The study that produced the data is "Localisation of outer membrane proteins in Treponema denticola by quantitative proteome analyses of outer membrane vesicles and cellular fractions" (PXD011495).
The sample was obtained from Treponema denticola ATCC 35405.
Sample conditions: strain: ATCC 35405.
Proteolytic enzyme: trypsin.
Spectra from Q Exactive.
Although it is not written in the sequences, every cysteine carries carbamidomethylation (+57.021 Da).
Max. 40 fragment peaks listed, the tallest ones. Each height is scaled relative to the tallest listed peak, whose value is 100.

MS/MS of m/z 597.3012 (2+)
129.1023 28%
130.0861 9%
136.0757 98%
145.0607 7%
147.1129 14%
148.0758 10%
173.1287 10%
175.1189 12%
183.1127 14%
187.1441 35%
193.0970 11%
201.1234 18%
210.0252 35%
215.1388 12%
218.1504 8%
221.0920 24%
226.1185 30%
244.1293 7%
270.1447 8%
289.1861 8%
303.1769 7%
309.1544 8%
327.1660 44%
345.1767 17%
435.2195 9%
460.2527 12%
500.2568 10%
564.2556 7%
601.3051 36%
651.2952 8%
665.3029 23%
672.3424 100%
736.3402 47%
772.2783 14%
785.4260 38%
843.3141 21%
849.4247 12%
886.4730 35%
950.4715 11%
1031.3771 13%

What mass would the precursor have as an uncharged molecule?
The m/z less the proton mass (1.00728), all multiplied by 2, is 1192.588 Da.

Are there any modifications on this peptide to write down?
Yes, the peptide has oxidation on M9.

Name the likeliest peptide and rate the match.
GSVTIATNM[Oxidation]AGR
Match confidence: almost certain
Lower-ranked matches: n/a

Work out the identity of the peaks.
145.06 b(2)+, 175.12 y(1)+, 226.12 b(3)-H2O+, 244.13 b(3)+, 303.18 y(3)+, 327.17 b(4)-H2O+, 345.18 b(4)+, 500.26 y(5)-CH4SO+, 564.26 y(5)+, 601.31 y(6)-CH4SO+, 665.30 y(6)+, 672.34 y(7)-CH4SO+, 736.34 y(7)+, 785.43 y(8)-CH4SO+, 849.42 y(8)+, 886.47 y(9)-CH4SO+, 950.47 y(9)+

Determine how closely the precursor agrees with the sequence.
The error is +0.7 ppm, given a calculated m/z of 597.3008.

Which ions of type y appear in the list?
y1, y3, y5, y6, y7, y8 and y9.

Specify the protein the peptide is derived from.
Protein translocase subunit SecA (secA, Q73LG6), residues 505 to 516.

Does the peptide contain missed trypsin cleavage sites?
It has none.